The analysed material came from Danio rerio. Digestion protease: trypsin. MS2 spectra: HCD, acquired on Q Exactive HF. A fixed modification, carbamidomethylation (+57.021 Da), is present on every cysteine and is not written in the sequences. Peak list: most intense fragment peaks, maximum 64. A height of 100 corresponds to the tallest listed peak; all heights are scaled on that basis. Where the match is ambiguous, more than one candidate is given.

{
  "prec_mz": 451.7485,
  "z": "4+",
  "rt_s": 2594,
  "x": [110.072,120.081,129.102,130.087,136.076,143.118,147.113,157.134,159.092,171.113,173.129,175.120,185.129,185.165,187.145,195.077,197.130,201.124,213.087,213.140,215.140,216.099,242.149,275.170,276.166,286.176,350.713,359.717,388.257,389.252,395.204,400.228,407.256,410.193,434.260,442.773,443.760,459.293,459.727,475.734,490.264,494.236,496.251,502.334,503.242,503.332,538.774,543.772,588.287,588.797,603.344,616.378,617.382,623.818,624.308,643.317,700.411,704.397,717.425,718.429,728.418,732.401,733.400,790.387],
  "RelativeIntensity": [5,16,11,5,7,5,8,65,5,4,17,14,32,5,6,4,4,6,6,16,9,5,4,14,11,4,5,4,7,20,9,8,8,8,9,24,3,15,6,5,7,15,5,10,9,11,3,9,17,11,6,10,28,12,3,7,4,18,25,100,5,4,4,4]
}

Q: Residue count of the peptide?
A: Length: 19 residues.

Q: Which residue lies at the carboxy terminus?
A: Lysine, K.

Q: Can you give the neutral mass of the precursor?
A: Applying (m/z − 1.00728) × 4 yields 1802.965 Da.

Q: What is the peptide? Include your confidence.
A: SGHETGIHVSVAAVALGAK - 99%

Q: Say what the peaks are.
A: 110.072 is Imm-H; 129.102 is y1-H2O; 130.087 is y1-NH3; 147.113 is y1; 201.124 is y2-NH3; 275.170 is y3; 388.257 is y4; 410.193 is b8++; 459.293 is y5; 459.727 is b9++; 494.236 is b10-H2O++; 503.242 is b10++; 543.772 is b11-H2O++; 588.287 is b12++; 623.818 is b13++

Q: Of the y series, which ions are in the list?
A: y1, y3, y4 and y5.

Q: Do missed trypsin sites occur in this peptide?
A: The peptide contains none.